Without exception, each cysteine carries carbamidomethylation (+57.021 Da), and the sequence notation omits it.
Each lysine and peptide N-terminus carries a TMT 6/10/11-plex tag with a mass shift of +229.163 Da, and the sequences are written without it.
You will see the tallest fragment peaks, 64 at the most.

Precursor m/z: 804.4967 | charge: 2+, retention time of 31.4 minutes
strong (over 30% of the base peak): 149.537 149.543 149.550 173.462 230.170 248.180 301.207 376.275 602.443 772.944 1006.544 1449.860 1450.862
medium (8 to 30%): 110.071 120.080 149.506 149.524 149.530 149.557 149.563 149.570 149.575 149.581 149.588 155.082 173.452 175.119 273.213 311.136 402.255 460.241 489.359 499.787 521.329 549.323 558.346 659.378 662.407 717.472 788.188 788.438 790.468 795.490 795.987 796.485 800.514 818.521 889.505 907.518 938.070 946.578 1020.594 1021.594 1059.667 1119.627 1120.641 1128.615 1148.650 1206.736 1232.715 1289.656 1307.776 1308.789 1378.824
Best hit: ATFLQTDLLK
ID confidence: 99%
Mods: only the fixed ones; Monoisotopic mass: 1606.9700 Da; Mass error: +5.5 ppm; Bond coverage: 9 of 9; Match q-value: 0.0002; Organism: Homo sapiens
Annotated peaks:
- 120.080: F immonium
- 230.170: cleaved tag
- 273.213: a(1)
- 301.207: b(1)
- 376.275: y(1)
- 402.255: b(2)
- 489.359: y(2)
- 521.329: a(3)
- 549.323: b(3)
- 602.443: y(3)
- 662.407: b(4)
- 717.472: y(4)
- 790.468: b(5)
- 795.490: p-H2O 2+
- 795.987: p-NH3 2+
- 796.485: p-NH3 2+ iso1
- 800.514: y(5)-H2O
- 818.521: y(5)
- 946.578: y(6)
- 1006.544: b(7)
- 1059.667: y(7)
- 1119.627: b(8)
- 1206.736: y(8)
- 1232.715: b(9)
- 1307.776: y(9)
- 1308.789: y(9) iso1

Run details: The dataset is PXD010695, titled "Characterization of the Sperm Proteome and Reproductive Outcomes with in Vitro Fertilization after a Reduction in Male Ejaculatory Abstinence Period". The sample was sourced from Homo sapiens. Protein cleavage by trypsin. MS2 spectra: HCD, acquired on Orbitrap Fusion.